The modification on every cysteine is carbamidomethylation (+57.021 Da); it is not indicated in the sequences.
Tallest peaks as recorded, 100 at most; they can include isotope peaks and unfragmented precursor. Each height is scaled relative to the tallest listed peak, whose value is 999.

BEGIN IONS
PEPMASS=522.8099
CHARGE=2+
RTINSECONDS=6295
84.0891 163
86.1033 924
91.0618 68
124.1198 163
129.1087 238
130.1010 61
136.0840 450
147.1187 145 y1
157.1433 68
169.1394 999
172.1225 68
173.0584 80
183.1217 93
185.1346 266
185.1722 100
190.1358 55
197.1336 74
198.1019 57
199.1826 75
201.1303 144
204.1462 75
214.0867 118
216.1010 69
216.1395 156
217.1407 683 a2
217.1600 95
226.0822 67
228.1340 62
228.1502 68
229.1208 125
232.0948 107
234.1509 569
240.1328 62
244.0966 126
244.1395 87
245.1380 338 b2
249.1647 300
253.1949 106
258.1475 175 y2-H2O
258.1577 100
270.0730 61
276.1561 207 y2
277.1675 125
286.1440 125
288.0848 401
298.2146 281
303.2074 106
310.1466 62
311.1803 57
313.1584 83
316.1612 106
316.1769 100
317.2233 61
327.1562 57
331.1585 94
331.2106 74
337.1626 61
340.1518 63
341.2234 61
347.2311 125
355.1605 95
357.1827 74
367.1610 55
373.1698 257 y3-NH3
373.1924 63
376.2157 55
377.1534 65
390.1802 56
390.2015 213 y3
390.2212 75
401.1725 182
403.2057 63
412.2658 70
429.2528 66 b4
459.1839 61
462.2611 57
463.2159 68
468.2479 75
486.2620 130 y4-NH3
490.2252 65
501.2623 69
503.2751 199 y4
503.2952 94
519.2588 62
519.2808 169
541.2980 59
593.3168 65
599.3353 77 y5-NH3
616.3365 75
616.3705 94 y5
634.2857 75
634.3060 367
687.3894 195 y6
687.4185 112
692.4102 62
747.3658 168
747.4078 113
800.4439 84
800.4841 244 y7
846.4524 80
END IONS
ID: LMLALLNEK
Reliability: 99%
PTMs: none
Molecular formula: C47H85N11O13S
Monoisotopic mass: 1043.6049 Da
Share of listed intensity explained: 21%
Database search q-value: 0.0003
Observed mass: 1043.605 Da
Order not fixed by the main ion series: L1-M2

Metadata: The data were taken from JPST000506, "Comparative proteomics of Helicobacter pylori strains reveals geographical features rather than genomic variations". Sample conditions: organism: Helicobacter pylori. Enzyme used for proteolysis: trypsin.